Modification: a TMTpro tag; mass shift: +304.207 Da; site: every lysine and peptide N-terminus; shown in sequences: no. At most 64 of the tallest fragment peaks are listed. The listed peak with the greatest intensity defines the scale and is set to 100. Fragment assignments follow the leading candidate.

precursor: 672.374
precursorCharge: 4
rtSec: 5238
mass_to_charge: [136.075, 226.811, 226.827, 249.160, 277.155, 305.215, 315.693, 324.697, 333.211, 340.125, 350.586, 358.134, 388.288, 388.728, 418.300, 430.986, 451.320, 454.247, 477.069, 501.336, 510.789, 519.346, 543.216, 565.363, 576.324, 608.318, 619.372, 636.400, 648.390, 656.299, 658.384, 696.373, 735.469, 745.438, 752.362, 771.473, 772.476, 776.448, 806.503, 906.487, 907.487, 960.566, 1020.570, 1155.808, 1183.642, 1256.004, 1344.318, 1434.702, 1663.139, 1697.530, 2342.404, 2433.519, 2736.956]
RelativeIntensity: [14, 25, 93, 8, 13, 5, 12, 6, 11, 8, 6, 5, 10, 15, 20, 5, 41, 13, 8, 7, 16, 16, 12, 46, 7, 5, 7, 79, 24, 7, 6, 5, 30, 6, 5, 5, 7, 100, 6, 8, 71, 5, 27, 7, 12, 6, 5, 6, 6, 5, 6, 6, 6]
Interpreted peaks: 451.32 [y1], 565.36 [y2], 636.40 [y3], 735.47 [y4], 806.50 [y5], 418.30 [b1], 519.35 [b2], 648.39 [b3], 776.45 [b4], 907.49 [b5], 1020.57 [b6], 1183.64 [b7], 619.37 [y3-NH3], 501.34 [b2-H2O], 249.16 [int IY-CO], 277.16 [int IY], 358.13 [int DQN], 136.08 [imm(Y)], 305.22 [tag ion]
Rank 1: LTEQMIYLLDQNNAVANK
Probability correct: 99%
Theoretical neutral mass: 2685.4657 Da; Share of listed intensity explained: 60%; Bonds covered: 12 of 17; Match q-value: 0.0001; Protein match: Putative methyl accepting chemotaxis protein (Bd1873, Q6MLY0); Protein positions: 150-167; Protein's organism: Bdellovibrio bacteriovorus; Order not fixed by the main ion series: L8-N13

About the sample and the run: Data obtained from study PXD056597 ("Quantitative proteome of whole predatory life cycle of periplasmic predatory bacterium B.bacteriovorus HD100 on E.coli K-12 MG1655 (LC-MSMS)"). The sample material stems from Bdellovibrio bacteriovorus HD100. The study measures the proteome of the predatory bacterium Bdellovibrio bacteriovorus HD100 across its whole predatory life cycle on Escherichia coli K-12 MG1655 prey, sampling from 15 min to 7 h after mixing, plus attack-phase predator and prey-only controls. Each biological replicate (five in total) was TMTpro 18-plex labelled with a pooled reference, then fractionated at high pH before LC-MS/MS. Conditions of this sample: strain: HD100 and K-12 MG1655; material: cell pellet; genotype: wild type; medium: Ca/HEPES buffer. Digestion was done with trypsin. Recorded on Orbitrap Fusion Lumos.